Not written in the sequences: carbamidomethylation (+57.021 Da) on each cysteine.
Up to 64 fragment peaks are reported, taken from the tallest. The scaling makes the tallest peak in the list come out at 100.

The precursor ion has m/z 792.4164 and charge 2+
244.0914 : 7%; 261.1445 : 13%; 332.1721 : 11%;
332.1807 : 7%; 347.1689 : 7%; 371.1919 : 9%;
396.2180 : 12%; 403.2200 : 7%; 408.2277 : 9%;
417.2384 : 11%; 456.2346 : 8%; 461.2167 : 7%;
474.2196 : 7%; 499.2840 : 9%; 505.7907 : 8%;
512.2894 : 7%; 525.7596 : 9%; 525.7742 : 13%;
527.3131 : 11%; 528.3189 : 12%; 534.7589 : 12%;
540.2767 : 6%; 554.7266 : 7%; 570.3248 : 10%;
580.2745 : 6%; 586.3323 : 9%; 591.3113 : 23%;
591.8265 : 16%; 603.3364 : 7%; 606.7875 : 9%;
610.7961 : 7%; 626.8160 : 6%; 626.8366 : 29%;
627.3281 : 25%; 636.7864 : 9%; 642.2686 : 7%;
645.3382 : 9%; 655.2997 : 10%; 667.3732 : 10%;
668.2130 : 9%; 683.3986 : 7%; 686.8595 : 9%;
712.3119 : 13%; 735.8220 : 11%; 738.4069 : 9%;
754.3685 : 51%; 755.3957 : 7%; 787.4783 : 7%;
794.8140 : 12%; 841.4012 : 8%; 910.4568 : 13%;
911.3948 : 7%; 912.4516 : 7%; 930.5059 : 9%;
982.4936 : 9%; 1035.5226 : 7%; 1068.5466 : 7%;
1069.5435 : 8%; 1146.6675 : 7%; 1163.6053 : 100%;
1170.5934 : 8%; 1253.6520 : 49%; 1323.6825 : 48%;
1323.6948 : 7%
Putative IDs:
* AGDPGGSLVGVASLAAIE	almost certain
PTMs: none
Calculated mass: 1582.8203 Da
Intensity explained: 28%
Bonds covered: 9 of 17
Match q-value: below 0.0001
Protein's organism: Caulobacter vibrioides
Neutral mass: 1582.818 Da
Cleavage: one end was not made by the enzyme
Peak identities: 244.0914 = b(3); 261.1445 = y(2); 332.1807 = y(3); 403.2200 = y(4); 603.3364 = y(6); 655.2997 = b(8); 754.3685 = b(9); 910.4568 = b(11); 1068.5466 = b(13); 1069.5435 = b(13)+i; 1163.6053 = b(14)-H2O; 1323.6948 = b(16)

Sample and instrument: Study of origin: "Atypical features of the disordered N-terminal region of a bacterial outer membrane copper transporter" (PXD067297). This sample is of Caulobacter vibrioides NA1000 origin. The sample: strain: NA1000; medium: PYE. The protease here was trypsin. Tandem mass spectra were obtained on timsTOF Pro.